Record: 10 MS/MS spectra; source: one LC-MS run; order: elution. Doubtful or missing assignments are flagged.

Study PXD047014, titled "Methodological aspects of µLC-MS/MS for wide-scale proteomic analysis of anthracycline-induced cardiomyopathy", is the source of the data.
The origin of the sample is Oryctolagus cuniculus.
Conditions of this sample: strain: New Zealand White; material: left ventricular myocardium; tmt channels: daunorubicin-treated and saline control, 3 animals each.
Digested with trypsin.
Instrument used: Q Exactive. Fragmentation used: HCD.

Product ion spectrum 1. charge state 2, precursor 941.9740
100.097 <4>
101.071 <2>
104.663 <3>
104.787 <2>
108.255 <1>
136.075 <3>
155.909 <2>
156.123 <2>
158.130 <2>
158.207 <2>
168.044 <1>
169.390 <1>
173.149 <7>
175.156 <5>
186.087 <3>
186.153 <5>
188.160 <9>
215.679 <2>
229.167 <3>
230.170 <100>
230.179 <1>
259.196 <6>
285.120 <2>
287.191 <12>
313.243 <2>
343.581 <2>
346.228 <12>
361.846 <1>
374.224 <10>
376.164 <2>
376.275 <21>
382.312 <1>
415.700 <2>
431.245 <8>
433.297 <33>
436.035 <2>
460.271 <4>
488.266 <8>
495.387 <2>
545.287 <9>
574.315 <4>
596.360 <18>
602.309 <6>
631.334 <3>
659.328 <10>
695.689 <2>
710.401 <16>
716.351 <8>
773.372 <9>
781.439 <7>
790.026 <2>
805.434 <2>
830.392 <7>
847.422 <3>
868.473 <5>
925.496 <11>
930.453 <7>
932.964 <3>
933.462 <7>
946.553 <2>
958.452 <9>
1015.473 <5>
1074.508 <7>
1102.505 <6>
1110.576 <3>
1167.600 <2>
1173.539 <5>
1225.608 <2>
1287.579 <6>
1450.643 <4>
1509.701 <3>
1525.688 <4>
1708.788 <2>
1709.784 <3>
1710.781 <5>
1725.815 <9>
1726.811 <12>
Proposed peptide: [TMT6plex]-GSGGGGGGGGQGSANYGK[TMT6plex] 0.99
Elemental formula: C71[13C]8H125N23[15N]2O28; Cleavages seen: 17 of 17; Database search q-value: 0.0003; Organism: Oryctolagus cuniculus; Order not fixed by the main ion series: none
Fragment annotation:
* 376.275 = y1
* 433.297 = y2
* 596.360 = y3
* 710.401 = y4
* 781.439 = y5
* 868.473 = y6
* 925.496 = y7
* 1110.576 = y9
* 1167.600 = y10
* 287.191 = b1
* 374.224 = b2
* 431.245 = b3
* 488.266 = b4
* 545.287 = b5
* 602.309 = b6
* 659.328 = b7
* 716.351 = b8
* 773.372 = b9
* 830.392 = b10
* 958.452 = b11
* 1015.473 = b12
* 1102.505 = b13
* 1173.539 = b14
* 1287.579 = b15
* 1450.643 = b16
* 259.196 = a1
* 346.228 = a2
* 460.271 = a4
* 574.315 = a6
* 631.334 = a7
* 930.453 = a11
* 1074.508 = a13
* 932.964 = parent-H2O 2+
* 933.462 = parent-NH3 2+
* 186.087 = internal GQ
* 101.071 = imm(Q)
* 136.075 = imm(Y)
* 230.170 = tag ion

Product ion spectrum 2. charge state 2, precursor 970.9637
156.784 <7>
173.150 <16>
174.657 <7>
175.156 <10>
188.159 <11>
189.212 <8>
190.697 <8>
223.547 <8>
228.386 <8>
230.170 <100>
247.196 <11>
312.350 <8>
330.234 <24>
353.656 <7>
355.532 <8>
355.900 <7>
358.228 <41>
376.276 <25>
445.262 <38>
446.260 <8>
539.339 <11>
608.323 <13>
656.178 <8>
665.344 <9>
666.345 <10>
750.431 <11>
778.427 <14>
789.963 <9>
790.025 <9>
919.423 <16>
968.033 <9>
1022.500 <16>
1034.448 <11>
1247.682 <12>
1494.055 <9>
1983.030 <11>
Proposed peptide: [TMT6plex]-QSYGLEDGSC[Methylthio]SYK[TMT6plex] 0.99
Elemental formula: C77[13C]8H131N17[15N]2O28S2; Cleavages seen: 9 of 12; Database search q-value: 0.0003; Organism: Oryctolagus cuniculus; Order not fixed by the main ion series: G8-S11
Fragment annotation:
* 376.276 = y1
* 539.339 = y2
* 919.423 = y6
* 1034.448 = y7
* 358.228 = b1
* 445.262 = b2
* 608.323 = b3
* 665.344 = b4
* 778.427 = b5
* 1022.500 = b7
* 330.234 = a1
* 750.431 = a5
* 230.170 = tag ion

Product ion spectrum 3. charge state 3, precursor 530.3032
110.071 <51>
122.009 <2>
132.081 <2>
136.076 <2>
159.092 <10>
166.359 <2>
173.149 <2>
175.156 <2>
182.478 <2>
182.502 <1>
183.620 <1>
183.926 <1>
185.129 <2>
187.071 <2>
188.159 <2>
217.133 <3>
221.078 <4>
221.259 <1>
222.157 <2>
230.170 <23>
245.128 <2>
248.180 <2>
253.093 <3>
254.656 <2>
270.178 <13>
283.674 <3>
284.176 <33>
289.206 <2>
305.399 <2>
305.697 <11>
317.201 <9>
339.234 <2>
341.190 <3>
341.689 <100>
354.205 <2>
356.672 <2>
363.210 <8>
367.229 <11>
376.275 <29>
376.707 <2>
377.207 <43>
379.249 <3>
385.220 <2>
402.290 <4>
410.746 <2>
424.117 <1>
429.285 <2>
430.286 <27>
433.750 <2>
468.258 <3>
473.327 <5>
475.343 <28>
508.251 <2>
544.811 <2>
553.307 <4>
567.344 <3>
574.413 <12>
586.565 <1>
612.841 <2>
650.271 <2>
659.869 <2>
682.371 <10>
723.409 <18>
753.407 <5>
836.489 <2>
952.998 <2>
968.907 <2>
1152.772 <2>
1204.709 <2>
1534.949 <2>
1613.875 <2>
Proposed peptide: [TMT6plex]-SLHDALC[Methylthio]VVK[TMT6plex] 0.99
Elemental formula: C64[13C]8H123N15[15N]2O18S2; Cleavages seen: 9 of 9; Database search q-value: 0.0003; Order not fixed by the main ion series: none
Fragment annotation:
* 376.275 = y1
* 475.343 = y2
* 574.413 = y3
* 723.409 = y4
* 836.489 = y5
* 317.201 = b1
* 430.286 = b2
* 567.344 = b3
* 284.176 = b3 2+
* 682.371 = b4
* 341.689 = b4 2+
* 753.407 = b5
* 377.207 = b5 2+
* 433.750 = b6 2+
* 508.251 = b7 2+
* 289.206 = a1
* 402.290 = a2
* 185.129 = internal AL
* 187.071 = internal DA
* 253.093 = internal HD
* 110.071 = imm(H)
* 230.170 = tag ion

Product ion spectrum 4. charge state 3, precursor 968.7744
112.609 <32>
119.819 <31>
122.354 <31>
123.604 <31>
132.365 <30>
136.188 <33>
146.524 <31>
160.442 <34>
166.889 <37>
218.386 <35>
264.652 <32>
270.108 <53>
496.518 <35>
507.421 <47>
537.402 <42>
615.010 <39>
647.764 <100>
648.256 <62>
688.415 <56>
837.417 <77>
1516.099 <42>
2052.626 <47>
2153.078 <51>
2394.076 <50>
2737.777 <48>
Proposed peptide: [TMT6plex]-DM[Oxidation]HGDSEYNIMFGPDIC[Methylthio]GPGTK[TMT6plex] 0.60 / something else 0.40
Fragment annotation:
* 688.415 = y5
* 837.417 = y6
* 647.764 = b9 2+
* 270.108 = internal GPD

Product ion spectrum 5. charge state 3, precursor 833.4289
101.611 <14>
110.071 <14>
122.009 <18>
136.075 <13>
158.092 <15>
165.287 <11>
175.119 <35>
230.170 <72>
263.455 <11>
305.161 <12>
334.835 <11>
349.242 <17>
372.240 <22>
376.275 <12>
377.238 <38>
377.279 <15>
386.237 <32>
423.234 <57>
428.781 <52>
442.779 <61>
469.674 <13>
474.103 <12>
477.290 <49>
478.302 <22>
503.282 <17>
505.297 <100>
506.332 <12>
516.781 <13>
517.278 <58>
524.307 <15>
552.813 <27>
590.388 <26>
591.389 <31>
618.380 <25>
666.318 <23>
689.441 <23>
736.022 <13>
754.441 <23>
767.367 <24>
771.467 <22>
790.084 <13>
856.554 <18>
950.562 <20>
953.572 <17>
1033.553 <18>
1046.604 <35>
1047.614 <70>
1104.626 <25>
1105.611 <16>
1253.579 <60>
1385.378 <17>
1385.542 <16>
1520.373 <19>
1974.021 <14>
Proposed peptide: [TMT6plex]-RGITNLC[Methylthio]VIGGDGSLTGADTFR 0.90
Elemental formula: C102[13C]4H177N30[15N]O34S2; Cleavages seen: 8 of 21; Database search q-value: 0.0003; Organism: Oryctolagus cuniculus; Order not fixed by the main ion series: R1-N5, V8-I9, G10-L15, G17-D19, T20-F21
Fragment annotation:
* 175.119 = y1
* 423.234 = y3
* 666.318 = y6
* 767.367 = y7
* 1253.579 = y13
* 771.467 = b5
* 386.237 = b5 2+
* 442.779 = b6 2+
* 1033.553 = b7
* 517.278 = b7 2+
* 158.092 = y1-NH3
* 305.161 = y2-NH3
* 754.441 = b5-NH3
* 230.170 = tag ion

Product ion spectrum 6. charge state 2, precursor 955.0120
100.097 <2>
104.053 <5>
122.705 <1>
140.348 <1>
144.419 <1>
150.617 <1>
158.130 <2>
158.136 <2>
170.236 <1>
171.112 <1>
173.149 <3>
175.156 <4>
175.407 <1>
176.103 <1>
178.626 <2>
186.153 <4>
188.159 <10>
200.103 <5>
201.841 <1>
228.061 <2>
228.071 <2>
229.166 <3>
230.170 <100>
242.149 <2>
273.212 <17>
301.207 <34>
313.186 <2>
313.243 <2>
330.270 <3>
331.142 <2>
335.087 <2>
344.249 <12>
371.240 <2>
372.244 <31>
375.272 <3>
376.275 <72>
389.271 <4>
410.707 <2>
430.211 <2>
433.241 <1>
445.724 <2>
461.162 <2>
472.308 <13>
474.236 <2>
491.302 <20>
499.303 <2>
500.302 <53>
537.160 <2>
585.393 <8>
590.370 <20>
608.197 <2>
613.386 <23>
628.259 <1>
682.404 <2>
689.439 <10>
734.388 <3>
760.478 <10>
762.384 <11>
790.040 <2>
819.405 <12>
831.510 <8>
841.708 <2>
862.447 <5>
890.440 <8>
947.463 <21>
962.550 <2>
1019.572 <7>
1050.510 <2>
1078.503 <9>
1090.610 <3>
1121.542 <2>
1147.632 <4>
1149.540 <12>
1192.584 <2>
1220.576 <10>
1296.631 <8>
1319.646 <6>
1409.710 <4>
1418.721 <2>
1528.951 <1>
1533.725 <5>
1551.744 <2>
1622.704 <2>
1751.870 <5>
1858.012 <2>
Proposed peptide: [TMT6plex]-AAQLC[Methylthio]GAGMAAVVDK[TMT6plex] 0.99
Elemental formula: C75[13C]8H143N19[15N]2O23S3; Cleavages seen: 14 of 14; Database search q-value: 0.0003; Order not fixed by the main ion series: none
Fragment annotation:
* 376.275 = y1
* 491.302 = y2
* 590.370 = y3
* 689.439 = y4
* 760.478 = y5
* 831.510 = y6
* 962.550 = y7
* 1019.572 = y8
* 1090.610 = y9
* 1147.632 = y10
* 1296.631 = y11
* 1409.710 = y12
* 301.207 = b1
* 372.244 = b2
* 500.302 = b3
* 613.386 = b4
* 762.384 = b5
* 819.405 = b6
* 890.440 = b7
* 947.463 = b8
* 1078.503 = b9
* 1149.540 = b10
* 1220.576 = b11
* 1319.646 = b12
* 1418.721 = b13
* 273.212 = a1
* 344.249 = a2
* 472.308 = a3
* 585.393 = a4
* 734.388 = a5
* 862.447 = a7
* 1050.510 = a9
* 1121.542 = a10
* 1192.584 = a11
* 171.112 = internal AV
* 200.103 = internal AQ
* 242.149 = internal QL
* 313.186 = internal AQL
* 331.142 = internal AGMA
* 335.087 = internal C[Methylthio]GAG
* 104.053 = imm(M)
* 230.170 = tag ion

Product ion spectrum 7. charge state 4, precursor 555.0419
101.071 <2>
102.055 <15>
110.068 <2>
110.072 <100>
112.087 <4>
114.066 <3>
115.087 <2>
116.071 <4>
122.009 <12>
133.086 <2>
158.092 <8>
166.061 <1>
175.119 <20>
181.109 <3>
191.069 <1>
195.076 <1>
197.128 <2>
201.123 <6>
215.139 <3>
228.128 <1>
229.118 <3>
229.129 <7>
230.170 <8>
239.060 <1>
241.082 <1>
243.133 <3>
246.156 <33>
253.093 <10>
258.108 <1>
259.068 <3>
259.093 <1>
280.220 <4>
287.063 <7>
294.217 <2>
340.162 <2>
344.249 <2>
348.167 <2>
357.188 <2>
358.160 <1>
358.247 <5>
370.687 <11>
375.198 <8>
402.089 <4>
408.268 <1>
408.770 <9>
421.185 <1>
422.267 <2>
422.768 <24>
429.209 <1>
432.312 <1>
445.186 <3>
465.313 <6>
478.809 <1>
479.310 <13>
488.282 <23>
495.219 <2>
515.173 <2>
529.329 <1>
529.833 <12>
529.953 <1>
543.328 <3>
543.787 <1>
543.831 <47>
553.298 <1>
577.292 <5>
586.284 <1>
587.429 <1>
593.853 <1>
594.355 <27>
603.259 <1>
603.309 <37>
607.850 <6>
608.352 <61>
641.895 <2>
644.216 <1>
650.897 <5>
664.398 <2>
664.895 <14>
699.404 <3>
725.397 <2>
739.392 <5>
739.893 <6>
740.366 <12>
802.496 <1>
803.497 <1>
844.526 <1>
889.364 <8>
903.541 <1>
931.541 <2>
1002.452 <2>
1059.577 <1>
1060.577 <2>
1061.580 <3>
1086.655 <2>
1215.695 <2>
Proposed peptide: [TMT6plex]-K[TMT6plex]QELEEIC[Methylthio]HDLEAR 0.99
Elemental formula: C88[13C]8H159N23[15N]2O30S2; Cleavages seen: 13 of 13; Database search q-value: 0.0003; Organism: Oryctolagus cuniculus; Order not fixed by the main ion series: none
Fragment annotation:
* 175.119 = y1
* 246.156 = y2
* 375.198 = y3
* 488.282 = y4
* 603.309 = y5
* 740.366 = y6
* 370.687 = y6 2+
* 889.364 = y7
* 445.186 = y7 2+
* 1002.452 = y8
* 587.429 = b1
* 294.217 = b1 2+
* 358.247 = b2 2+
* 844.526 = b3
* 422.768 = b3 2+
* 479.310 = b4 2+
* 1086.655 = b5
* 543.831 = b5 2+
* 1215.695 = b6
* 608.352 = b6 2+
* 664.895 = b7 2+
* 739.392 = b8 2+
* 577.292 = b10 3+
* 158.092 = y1-NH3
* 229.129 = y2-NH3
* 357.188 = y3-H2O
* 586.284 = y5-NH3
* 201.123 = internal DL-CO
* 215.139 = internal EL-CO
* 229.118 = internal DL
* 241.082 = internal EE-H2O
* 243.133 = internal EL
* 253.093 = internal HD
* 258.108 = internal QE
* 259.068 = internal C[Methylthio]H-CO
* 259.093 = internal EE
* 287.063 = internal C[Methylthio]H
* 358.160 = internal DLE
* 402.089 = internal C[Methylthio]HD
* 495.219 = internal HDLE
* 515.173 = internal IC[Methylthio]HD
* 101.071 = imm(Q)
* 102.055 = imm(E)
* 110.072 = imm(H)
* 112.087 = imm(R-NH3)
* 230.170 = tag ion
* 739.893 = b8 2+ iso1

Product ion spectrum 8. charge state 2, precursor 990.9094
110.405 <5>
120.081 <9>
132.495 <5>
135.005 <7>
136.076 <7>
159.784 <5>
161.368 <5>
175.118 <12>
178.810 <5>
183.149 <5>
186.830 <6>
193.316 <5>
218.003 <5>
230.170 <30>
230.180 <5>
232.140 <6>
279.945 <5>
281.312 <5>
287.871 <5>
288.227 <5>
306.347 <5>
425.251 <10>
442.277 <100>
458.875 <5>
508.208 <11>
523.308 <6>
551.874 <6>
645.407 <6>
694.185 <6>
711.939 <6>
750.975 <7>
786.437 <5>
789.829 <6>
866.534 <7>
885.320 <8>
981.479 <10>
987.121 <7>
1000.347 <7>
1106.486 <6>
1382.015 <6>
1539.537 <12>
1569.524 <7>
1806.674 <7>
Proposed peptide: [TMT6plex]-C[Methylthio]ELC[Methylthio]DDGYFGDPLGR 0.90
Elemental formula: C80[13C]4H126N19[15N]O27S4; Cleavages seen: 6 of 14; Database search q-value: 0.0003; Organism: Oryctolagus cuniculus; Order not fixed by the main ion series: C1-E2, L3-D5, G7-D11, P12-L13
Fragment annotation:
* 175.118 = y1
* 232.140 = y2
* 442.277 = y4
* 981.479 = y9
* 508.208 = b2
* 885.320 = b5
* 1000.347 = b6
* 1539.537 = b11
* 425.251 = y4-NH3
* 120.081 = imm(F)
* 136.076 = imm(Y)
* 230.170 = tag ion

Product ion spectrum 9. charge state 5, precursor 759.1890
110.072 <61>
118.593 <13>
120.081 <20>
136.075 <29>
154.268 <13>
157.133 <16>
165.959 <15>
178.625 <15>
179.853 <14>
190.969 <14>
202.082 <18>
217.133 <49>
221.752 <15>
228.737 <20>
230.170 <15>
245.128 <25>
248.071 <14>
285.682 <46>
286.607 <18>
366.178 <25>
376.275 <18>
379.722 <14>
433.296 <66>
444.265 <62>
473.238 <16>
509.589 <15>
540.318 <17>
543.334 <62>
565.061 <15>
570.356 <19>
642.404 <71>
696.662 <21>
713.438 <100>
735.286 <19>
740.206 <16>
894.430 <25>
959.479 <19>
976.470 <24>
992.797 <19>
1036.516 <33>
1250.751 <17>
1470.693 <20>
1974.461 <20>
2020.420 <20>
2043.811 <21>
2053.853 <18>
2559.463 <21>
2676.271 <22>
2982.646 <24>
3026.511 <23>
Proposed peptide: [TMT6plex]-VDVVAINDPFIDLHYMVYM[Oxidation]FQYDSTHGK[TMT6plex] 0.55 / [TMT6plex]-VDVVAINDPFIDLHYM[Oxidation]VYMFQYDSTHGK[TMT6plex] 0.35
Same sequence; the site is what is uncertain.
Fragment annotation (best match):
* 376.275 = y1
* 433.296 = y2
* 570.356 = y3
* 285.682 = y3 2+
* 379.722 = y5 2+
* 1036.516 = y7
* 444.265 = b2
* 543.334 = b3
* 642.404 = b4
* 713.438 = b5
* 217.133 = internal PF-CO
* 245.128 = internal PF
* 366.178 = internal DLH
* 473.238 = internal DPFI
* 110.072 = imm(H)
* 120.081 = imm(F)
* 136.075 = imm(Y)
* 230.170 = tag ion

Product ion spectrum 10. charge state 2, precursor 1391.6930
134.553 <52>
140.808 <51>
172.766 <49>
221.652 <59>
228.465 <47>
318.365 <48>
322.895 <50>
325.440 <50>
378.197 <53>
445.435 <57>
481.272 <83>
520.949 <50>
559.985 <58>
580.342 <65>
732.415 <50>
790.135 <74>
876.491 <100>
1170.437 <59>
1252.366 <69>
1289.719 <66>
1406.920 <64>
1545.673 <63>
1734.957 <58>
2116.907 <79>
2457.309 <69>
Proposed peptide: [TMT6plex]-GHGVYLGMPGC[Methylthio]LPAYDALAGEFIR 0.60 / something else 0.40
Fragment annotation:
* 876.491 = y8
* 481.272 = b3
* 580.342 = b4